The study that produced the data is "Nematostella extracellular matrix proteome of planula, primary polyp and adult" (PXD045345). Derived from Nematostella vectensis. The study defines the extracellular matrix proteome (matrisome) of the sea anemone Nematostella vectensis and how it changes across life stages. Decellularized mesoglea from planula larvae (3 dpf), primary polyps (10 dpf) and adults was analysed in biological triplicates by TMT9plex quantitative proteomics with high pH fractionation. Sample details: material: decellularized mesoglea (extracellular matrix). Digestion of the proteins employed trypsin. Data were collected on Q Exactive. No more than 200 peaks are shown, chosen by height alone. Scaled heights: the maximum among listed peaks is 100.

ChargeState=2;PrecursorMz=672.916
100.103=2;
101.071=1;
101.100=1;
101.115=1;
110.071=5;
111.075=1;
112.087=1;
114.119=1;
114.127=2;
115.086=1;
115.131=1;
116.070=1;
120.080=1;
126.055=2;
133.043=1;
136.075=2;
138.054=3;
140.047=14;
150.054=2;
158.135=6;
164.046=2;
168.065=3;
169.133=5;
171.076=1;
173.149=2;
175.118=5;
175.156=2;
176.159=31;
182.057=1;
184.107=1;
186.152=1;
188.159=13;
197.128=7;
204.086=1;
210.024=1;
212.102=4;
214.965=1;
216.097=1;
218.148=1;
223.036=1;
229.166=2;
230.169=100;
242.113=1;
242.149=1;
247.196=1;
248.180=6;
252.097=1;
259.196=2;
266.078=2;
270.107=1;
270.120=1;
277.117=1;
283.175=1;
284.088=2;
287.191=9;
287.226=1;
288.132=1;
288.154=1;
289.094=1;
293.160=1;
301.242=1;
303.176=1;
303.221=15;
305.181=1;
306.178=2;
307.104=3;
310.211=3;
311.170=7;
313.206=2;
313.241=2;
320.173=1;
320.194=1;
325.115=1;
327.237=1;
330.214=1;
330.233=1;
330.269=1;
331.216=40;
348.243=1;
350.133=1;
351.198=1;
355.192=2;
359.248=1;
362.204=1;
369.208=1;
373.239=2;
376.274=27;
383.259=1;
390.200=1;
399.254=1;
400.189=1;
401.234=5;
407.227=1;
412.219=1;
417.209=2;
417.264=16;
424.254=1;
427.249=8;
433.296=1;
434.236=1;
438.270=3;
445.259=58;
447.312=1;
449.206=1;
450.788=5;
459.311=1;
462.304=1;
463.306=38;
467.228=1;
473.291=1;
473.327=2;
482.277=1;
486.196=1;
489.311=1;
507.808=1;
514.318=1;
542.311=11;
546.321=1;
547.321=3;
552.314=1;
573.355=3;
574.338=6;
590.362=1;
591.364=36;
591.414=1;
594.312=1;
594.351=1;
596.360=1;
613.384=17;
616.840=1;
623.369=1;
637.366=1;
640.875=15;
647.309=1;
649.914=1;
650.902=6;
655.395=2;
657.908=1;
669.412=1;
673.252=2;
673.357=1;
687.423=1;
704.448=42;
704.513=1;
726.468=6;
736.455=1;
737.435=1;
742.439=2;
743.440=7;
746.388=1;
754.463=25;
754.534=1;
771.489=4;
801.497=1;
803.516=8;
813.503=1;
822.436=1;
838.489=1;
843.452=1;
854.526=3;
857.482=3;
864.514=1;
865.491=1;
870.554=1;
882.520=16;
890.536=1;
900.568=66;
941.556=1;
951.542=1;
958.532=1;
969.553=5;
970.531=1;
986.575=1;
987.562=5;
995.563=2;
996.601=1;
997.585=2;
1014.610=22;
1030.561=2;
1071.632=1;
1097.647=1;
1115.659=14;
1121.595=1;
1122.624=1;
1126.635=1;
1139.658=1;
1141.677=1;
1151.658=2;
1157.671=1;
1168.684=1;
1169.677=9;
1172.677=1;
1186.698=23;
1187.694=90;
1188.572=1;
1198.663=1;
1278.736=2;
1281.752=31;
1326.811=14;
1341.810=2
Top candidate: [TMT6plex]-TNPVLQSK[TMT6plex]
Probability: 99%
Next best: -
Calculated monoisotopic mass: 1343.8178 Da | Explained intensity: 55% | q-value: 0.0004 | From protein: NADP-dependent oxidoreductase domain-containing protein (NEMVEDRAFT_v1g71477, A7RUA2) | Residues: 177-184 | Organism: Nematostella vectensis | Measured neutral mass: 1343.817 Da
Assigned peaks:
101.071: Imm-Q
169.133: internal PV-CO
184.107: internal NP-CO
197.128: internal PV
212.102: internal NP
216.097: internal QS
230.169: whole tag
242.149: internal LQ
303.221: a1+
310.211: internal PVL
311.170: internal NPV
331.216: b1+
359.248: y1-NH3+
376.274: y1+
417.264: a2+
424.254: internal NPVL
427.249: b2-H2O+
438.270: internal PVLQ
445.259: b2+
450.788: y6++
463.306: y2+
507.808: y7++
514.318: a3+
542.311: b3+
573.355: y3-H2O+
574.338: y3-NH3+
591.364: y3+
623.369: b4-H2O+
687.423: y4-NH3+
704.448: y4+
726.468: a5+
736.455: b5-H2O+
737.435: b5-NH3+
754.463: b5+
803.516: y5+
854.526: a6+
864.514: b6-H2O+
865.491: b6-NH3+
882.520: b6+
900.568: y6+
941.556: a7+
951.542: b7-H2O+
969.553: b7+
996.601: y7-H2O+
997.585: y7-NH3+
1014.610: y7+